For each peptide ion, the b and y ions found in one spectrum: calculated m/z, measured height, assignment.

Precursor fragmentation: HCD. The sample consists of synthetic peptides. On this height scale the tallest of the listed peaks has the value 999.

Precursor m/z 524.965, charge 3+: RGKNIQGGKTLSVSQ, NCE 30
147.076	999	y_1
234.108	919	y_2
285.180	30	b_5++
333.177	30	y_3
342.225	20	b_3
349.209	40	b_6++
456.268	70	b_4
470.278	200	b_9++
520.802	90	b_10++
569.352	100	b_5
577.344	130	b_11++
616.336	30	y_12++
620.860	330	b_12++
670.394	609	b_13++
697.410	130	b_6
713.910	509	b_14++
811.453	40	b_8
876.479	140	y_9
939.548	30	b_9

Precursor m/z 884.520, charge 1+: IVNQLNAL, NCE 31
203.139	30	y_2
213.160	490	b_2
317.182	50	y_3
327.203	380	b_3
430.266	50	y_4
455.261	999	b_4
568.345	370	b_5
682.388	130	b_6
753.425	210	b_7

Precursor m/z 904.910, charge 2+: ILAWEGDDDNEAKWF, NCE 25
166.086	170	y_1
227.175	989	b_2
298.213	779	b_3
352.166	729	y_2
480.261	420	y_3
484.292	280	b_4
551.298	240	y_4
613.334	270	b_5
756.307	320	y_12++
791.826	500	y_13++
822.370	250	b_14++
848.368	190	y_14++
1024.437	180	y_8
1196.485	999	y_10
1258.522	160	b_11
1325.528	739	y_11
1329.559	360	b_12
1511.607	470	y_12
1582.645	509	y_13

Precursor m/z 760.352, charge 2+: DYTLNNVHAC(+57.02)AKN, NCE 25
261.156	375	y_2
279.098	500	b_2
332.193	250	y_3
380.145	749	b_3
492.223	375	y_4
514.241	125	y_9++
563.261	500	y_5
570.783	375	y_10++
621.306	999	y_11++
694.325	250	b_12++
700.320	749	y_6
702.838	375	y_12++
721.315	125	b_6
799.388	250	y_7
820.384	250	b_7
913.431	250	y_8
957.442	250	b_8
1027.474	624	y_9
1028.480	250	b_9
1140.558	250	y_10
1188.510	125	b_10
1259.547	250	b_11